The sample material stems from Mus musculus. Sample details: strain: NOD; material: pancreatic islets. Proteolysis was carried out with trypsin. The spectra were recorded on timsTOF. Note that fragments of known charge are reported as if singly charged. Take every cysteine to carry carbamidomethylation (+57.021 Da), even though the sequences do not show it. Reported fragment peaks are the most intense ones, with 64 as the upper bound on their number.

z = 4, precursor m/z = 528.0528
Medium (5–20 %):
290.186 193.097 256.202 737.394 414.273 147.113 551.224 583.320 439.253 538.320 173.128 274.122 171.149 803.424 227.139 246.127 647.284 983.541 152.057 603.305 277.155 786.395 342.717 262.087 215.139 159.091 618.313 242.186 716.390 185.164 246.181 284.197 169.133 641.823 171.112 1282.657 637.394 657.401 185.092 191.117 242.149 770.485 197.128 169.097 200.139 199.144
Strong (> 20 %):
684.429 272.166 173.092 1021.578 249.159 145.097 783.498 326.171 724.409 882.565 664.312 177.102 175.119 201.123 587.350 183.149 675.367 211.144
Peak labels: 175.119 (y1); 249.159 (a2); 277.155 (b2); 414.273 (b7++); 587.350 (y5); 724.409 (y6); 1021.578 (y9); 1282.657 (y11)
ID: YILKPLVTCPSLHAVIER (90%)
Monoisotopic mass: 2108.1816 Da | Mass error: +0.2 ppm | Cleavages seen: 6 of 17 | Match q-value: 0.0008 | From protein: Centromere/kinetochore protein zw10 homolog (Zw10, O54692) | Residues: 251-268